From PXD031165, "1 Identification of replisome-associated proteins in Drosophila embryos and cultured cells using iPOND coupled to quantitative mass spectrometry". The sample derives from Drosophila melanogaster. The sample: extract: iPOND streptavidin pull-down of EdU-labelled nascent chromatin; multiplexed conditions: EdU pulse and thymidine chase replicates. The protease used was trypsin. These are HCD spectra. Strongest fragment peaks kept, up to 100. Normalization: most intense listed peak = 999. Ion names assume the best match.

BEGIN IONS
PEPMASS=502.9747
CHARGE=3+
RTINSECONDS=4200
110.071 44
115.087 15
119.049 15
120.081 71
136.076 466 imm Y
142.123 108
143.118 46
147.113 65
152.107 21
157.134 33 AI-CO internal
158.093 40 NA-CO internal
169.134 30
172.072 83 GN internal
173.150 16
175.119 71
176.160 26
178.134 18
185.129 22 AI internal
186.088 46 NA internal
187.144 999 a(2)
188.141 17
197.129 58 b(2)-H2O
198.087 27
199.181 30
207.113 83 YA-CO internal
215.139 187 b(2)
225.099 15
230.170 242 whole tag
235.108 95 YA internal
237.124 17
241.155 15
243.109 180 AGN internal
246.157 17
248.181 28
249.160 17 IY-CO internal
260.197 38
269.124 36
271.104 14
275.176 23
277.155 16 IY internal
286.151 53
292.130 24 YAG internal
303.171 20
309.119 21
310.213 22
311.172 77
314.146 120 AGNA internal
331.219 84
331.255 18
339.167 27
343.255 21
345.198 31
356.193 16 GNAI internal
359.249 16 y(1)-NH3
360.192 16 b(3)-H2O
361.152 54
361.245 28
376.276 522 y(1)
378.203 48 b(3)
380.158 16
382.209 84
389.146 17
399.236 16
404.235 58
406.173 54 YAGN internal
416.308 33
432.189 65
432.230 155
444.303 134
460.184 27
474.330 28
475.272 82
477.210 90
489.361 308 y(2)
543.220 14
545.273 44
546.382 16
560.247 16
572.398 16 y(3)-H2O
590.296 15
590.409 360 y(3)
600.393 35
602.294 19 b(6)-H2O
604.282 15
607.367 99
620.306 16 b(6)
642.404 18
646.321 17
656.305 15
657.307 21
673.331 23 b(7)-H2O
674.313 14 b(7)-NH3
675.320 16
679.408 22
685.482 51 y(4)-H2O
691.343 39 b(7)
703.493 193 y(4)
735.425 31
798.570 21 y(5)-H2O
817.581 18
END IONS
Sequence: TIYAGNAILTLK[+229.1629]
Probability correct: 99%
Modifications: a TMT 6/10/11-plex tag on K12
Chemical formula: C67[13C]4H120N15[15N]O19
Monoisotopic mass: 1505.9020 Da
Precursor error: +0.2 ppm
Share of listed intensity explained: 64%
Cleavages seen: 8 of 11
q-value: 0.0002
Observed mass: 1505.902 Da
Residues the ladder does not order: T1-I2, A4-N6